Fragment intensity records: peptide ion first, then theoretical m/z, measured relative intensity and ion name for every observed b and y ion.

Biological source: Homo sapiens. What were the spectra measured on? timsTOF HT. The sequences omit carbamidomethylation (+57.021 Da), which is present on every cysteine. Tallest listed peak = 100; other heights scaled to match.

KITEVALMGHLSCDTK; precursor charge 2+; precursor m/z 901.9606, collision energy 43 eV
[642.382, 44] = b6
[723.334, 100] = y6
[755.466, 75] = b7
[886.507, 66] = b8
[917.415, 45] = y8
[943.528, 83] = b9
[1048.455, 91] = y9
[1161.539, 61] = y10
[1232.576, 86] = y11

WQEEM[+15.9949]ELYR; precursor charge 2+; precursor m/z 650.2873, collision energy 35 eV
[315.145, 60] = b2
[338.182, 43] = y2
[444.188, 42] = b3
[451.266, 57] = y3
[573.230, 50] = b4
[580.309, 36] = y4
[720.266, 20] = b5
[727.344, 100] = y5
[856.387, 52] = y6
[985.430, 79] = y7
[1113.488, 79] = y8

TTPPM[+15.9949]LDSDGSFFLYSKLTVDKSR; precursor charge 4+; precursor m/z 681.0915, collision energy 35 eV
[390.246, 66] = y3
[409.740, 31] = y7^2
[505.273, 21] = y4
[517.304, 47] = y9^2
[544.244, 30] = b5
[598.835, 42] = y10^2
[604.341, 27] = y5
[655.377, 92] = y11^2
[657.328, 29] = b6
[705.389, 23] = y6
[728.912, 42] = y12^2
[802.446, 100] = y13^2
[818.473, 52] = y7
[845.962, 56] = y14^2
[859.387, 33] = b8
[874.473, 40] = y15^2
[946.568, 36] = y8
[975.502, 24] = y17^2
[1031.435, 47] = b10
[1033.016, 44] = y18^2
[1033.600, 29] = y9
[1118.467, 30] = b11
[1196.663, 23] = y10
[1456.816, 26] = y12